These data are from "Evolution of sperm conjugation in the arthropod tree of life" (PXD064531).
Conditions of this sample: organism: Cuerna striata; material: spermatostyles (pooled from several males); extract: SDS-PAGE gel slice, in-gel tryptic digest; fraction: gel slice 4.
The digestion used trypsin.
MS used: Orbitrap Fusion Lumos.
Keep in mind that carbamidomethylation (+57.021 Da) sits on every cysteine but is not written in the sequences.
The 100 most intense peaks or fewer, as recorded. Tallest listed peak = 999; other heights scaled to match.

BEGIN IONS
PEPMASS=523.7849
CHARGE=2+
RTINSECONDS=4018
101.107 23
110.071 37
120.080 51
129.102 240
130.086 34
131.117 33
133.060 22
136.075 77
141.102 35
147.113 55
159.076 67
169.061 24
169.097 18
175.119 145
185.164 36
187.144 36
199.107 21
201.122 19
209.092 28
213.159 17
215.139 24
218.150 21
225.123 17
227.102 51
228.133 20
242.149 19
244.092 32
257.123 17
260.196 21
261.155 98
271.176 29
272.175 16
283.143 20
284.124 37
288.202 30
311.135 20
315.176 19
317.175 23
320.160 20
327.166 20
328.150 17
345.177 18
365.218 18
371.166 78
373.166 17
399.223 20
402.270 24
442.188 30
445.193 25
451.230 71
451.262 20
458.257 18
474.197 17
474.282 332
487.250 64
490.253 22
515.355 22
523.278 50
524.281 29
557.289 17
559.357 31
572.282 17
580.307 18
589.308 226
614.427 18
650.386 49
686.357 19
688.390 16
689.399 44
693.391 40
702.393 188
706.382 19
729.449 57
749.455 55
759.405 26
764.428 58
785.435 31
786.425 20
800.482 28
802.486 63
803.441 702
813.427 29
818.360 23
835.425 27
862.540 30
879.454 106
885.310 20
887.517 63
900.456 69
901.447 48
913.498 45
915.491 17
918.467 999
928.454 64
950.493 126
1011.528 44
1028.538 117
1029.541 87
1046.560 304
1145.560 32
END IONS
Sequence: KDTLDWLR
ID confidence: almost certain, 99%
Other candidates: none
Molecular formula: C47H75N13O14
Calculated mass: 1045.5556 Da
Precursor error: -0.4 ppm
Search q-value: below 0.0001
From protein: Enoyl-CoA delta isomerase 1, mitochondrial (g.27778, A0A1B6EQM4)
Fragment matches:
175.119 → y1
288.202 → y2
474.282 → y3
589.308 → y4
702.393 → y5
803.441 → y6
918.467 → y7
345.177 → b3
458.257 → b4
271.176 → y2-NH3
572.282 → y4-NH3
785.435 → y6-H2O
900.456 → y7-H2O
901.447 → y7-NH3
227.102 → b2-NH3
327.166 → b3-H2O
328.150 → b3-NH3
101.107 → a1
1046.560 → prec
187.144 → int(TL-CO)
215.139 → int(TL)
445.193 → int(DTLD)